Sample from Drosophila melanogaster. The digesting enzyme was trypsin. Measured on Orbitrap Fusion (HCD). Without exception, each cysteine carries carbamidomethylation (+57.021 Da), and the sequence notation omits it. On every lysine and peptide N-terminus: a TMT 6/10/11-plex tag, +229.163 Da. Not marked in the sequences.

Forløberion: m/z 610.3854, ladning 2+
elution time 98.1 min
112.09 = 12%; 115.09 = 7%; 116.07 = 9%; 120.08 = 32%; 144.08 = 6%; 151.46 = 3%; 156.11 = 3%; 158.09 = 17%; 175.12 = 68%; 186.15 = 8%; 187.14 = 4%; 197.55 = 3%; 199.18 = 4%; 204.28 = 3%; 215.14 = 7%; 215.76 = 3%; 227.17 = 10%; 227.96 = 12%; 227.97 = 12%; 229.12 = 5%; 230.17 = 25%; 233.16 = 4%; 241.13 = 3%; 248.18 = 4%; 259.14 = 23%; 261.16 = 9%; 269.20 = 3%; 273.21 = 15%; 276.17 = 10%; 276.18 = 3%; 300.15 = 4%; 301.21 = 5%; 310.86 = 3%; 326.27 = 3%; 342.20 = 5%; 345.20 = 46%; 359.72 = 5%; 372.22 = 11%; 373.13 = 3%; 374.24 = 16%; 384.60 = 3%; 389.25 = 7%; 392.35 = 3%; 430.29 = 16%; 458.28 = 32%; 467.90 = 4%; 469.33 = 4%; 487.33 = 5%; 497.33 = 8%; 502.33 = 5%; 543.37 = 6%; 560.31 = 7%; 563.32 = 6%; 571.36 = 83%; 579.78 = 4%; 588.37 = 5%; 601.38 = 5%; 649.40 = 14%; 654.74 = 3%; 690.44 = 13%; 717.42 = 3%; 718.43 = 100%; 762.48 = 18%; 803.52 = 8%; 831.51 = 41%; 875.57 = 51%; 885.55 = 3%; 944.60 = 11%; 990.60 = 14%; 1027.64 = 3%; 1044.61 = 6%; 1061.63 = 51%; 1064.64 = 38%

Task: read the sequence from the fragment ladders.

Precursor m/z 610.3854 at 2+ works out to 1218.756 Da neutral mass.

The y ladder begins at 19.018 (water plus a proton) and is read from the C-terminus:
y1 175.12: +156.10 = R
y2 276.17: +101.05 = T
y3 389.25: +113.08 = L/I
y4 502.33: +113.08 = L/I
y5 649.40: +147.07 = F
y6 762.48: +113.08 = L/I
y7 875.57: +113.09 = L/I
Mass difference, last y ion to MH+: 344.19 = D with the terminal +229.16

Reading from the N-terminal end, the b series starts at a proton (1.007):
b1 345.20: +344.19 = D with the terminal +229.16
b2 458.28: +113.08 = L/I
b3 571.36: +113.08 = L/I
b4 718.43: +147.07 = F
b5 831.51: +113.08 = L/I
b6 944.60: +113.09 = L/I
From the last b ion to the whole peptide (MH+ - H2O): 257.15 = perhaps R + T (order unknown)

matched_peptide = DLLFILTR; calculated_mass = 1218.754 Da. Note that the steps do not separate L from I.

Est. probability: 0.99
Fragment ions: R-NH3 immonium (112.09), F immonium (120.08), y1-NH3 (158.09), y1 (175.12), int(LT-CO) (187.14), int(LL-CO) (199.18), int(LT) (215.14), int(LL) (227.17), tag ion (230.17), int(LF-CO) (233.16), y2-NH3 (259.14), int(LF) (261.16), y2 (276.17), b1 (345.20), y3-NH3 (372.22), int(LLF) (374.24), y3 (389.25), a2 (430.29), b2 (458.28), int(LLFI) (487.33), y4 (502.33), a3 (543.37), b3 (571.36), prec-H2O++ (601.38), y5 (649.40), a4 (690.44), b4 (718.43), y6 (762.48), a5 (803.52), b5 (831.51), y7 (875.57), b6 (944.60), b7-H2O (1027.64)